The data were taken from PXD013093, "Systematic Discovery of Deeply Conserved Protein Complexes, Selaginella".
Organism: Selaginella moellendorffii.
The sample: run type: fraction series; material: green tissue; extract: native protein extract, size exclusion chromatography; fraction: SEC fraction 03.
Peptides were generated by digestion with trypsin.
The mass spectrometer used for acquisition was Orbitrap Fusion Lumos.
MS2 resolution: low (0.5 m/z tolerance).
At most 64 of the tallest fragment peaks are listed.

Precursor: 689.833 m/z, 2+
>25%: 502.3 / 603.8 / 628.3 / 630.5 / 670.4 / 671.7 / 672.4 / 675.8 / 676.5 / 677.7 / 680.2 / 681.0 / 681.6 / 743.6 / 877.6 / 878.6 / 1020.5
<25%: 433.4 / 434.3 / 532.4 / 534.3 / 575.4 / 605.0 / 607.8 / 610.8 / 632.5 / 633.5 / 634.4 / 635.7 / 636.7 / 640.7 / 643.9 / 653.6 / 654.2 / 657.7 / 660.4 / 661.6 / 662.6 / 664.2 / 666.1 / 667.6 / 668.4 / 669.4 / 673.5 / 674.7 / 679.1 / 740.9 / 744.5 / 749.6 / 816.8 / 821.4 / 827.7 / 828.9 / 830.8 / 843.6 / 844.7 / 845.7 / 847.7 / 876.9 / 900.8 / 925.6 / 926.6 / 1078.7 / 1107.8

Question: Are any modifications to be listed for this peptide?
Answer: Modifications to report: none.

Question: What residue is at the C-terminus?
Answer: It is arginine (R).

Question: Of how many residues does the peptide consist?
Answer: A total of 13 residues.

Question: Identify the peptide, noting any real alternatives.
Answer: SAISGGYLQPDDR
Confidence: 99%

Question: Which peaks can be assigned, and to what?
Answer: 502.3: y4, 630.5: y5, 743.6: y6, 744.5: y6 isotope, 749.6: b8, 877.6: b9, 878.6: b9 isotope, 1020.5: y9, 1107.8: y10

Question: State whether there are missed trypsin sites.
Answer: Zero missed sites.